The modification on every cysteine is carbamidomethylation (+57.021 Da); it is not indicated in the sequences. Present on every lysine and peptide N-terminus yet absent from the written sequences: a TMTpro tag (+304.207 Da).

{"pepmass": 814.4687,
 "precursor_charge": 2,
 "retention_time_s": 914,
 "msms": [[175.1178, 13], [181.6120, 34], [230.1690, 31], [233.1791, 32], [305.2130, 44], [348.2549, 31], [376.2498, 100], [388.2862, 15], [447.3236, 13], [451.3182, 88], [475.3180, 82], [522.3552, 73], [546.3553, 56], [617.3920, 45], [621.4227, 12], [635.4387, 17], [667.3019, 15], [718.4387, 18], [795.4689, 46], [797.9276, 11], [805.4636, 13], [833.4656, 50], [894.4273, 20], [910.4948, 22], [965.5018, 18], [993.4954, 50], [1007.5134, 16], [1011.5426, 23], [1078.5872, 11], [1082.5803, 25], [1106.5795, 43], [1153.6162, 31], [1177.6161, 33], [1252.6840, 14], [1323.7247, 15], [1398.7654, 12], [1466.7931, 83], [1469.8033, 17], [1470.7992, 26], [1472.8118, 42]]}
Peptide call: TCAEQIVAK
Estimated confidence: 0.99
Close rivals: none found
Modified residues: only the fixed ones | Elemental formula: C58[13C]14H124N14[15N]4O21S | Error: -1.9 ppm | Backbone bonds with an ion: 4 of 8 | Source protein: Rho guanine nucleotide exchange factor 12 (ARHGEF12, Q9NZN5) | Protein's organism: Homo sapiens | Measured neutral mass: 1626.923 Da | Stretches of unproven order: T1-Q5
Assignments: 305.2130 (intact tag) | 451.3182 (y1) | 522.3552 (y2) | 621.4227 (y3) | 805.4636 (p-H2O^2+) | 894.4273 (b5) | 1007.5134 (b6) | 1078.5872 (a7) | 1106.5795 (b7) | 1177.6161 (b8)

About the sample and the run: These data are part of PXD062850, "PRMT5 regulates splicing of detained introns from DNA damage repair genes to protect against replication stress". The sample analysed here came from Homo sapiens. Recorded for this sample: material: Merkel cell carcinoma cells. For digestion, trypsin was used. Tandem mass spectra were obtained on Orbitrap Eclipse by means of HCD fragmentation.